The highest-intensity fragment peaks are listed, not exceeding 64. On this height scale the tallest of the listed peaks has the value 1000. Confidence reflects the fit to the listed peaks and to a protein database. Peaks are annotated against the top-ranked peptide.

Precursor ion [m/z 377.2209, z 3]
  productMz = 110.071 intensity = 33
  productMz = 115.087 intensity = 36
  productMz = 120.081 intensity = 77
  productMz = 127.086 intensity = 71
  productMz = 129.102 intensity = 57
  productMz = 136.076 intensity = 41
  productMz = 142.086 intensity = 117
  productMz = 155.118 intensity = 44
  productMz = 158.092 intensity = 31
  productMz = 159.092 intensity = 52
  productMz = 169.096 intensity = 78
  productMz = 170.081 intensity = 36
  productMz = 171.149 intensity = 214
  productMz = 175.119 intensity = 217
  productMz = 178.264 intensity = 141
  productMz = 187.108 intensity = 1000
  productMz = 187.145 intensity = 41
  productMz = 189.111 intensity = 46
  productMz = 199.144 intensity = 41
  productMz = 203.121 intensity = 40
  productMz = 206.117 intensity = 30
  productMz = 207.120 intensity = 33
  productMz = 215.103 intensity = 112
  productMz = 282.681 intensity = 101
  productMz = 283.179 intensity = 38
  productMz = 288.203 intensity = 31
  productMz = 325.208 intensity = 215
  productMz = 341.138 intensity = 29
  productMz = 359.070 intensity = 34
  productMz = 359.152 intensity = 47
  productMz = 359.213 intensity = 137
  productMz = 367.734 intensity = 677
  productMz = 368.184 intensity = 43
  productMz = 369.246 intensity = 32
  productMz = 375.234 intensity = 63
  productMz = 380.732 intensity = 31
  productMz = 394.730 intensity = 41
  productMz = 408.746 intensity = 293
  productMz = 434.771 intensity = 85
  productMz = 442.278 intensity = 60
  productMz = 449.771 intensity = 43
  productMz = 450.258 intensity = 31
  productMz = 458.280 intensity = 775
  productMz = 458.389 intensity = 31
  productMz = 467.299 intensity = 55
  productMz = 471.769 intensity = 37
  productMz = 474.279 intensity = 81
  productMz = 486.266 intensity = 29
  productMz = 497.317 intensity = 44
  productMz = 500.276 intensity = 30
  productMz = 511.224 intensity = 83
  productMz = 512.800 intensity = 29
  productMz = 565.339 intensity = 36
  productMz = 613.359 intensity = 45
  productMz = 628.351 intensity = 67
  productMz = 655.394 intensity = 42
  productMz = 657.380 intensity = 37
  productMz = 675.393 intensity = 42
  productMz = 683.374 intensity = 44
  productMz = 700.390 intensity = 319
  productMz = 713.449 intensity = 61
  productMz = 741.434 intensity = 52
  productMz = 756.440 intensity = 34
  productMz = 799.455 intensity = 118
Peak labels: y1-NH3+ (158.09), imm. W (159.09), VV-CO internal (171.15), y1+ (175.12), a2+ (187.11), VV internal (199.14), b2+ (215.10), y2+ (288.20), y5++ (359.21), y6++ (408.75), VVSR internal (442.28), y7-NH3++ (449.77), y7++ (458.28), y3+ (474.28), b5+ (500.28), y4-NH3+ (613.36), y5-NH3+ (700.39), y6-NH3+ (799.46)
Shortlist: {"DVVVSRWLR": "99%"}
PTMs: none
Formula: C51H84N16O13
Matched intensity: 54%
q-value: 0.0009
Measured neutral mass: 1128.641 Da

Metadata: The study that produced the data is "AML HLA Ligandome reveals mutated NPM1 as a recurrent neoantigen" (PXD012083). Sample species: Homo sapiens. Digestion protocol: none (no protease). The experiment used HCD for fragmentation.